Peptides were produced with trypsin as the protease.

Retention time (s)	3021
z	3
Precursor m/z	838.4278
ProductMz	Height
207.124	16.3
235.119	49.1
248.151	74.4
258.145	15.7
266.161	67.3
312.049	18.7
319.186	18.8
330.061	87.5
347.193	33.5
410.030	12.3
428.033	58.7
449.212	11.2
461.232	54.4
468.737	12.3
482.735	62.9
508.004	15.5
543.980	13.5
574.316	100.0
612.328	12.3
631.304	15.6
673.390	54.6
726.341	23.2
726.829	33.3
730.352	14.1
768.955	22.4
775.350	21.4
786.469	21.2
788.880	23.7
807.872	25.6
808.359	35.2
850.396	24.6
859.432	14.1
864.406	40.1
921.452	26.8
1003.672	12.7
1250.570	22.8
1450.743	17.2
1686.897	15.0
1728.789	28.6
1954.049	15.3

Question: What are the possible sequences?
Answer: {"HKAEYTPHVDTGDYIIVLNAEK": "99%"}

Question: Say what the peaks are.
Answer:
207.124 → internal PH-CO
235.119 → internal PH
248.151 → b2-H2O
258.145 → y2-H2O
266.161 → b2
319.186 → b3-H2O
347.193 → y3
449.212 → b4-NH3
461.232 → y4
482.735 → b8++
574.316 → y5
631.304 → b11-H2O++
673.390 → y6
726.341 → b13++
730.352 → b6
786.469 → y7
807.872 → b14++
864.406 → b15++
1450.743 → y13
1686.897 → y15

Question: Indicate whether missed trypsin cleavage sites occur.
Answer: The peptide has 1, after K2.

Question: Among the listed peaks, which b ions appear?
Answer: b2, b6, b8, b13, b14 and b15.

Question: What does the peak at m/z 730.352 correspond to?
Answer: That peak, m/z 730.352, is b6: the first 6 residues (HKAEYT), charge 1+.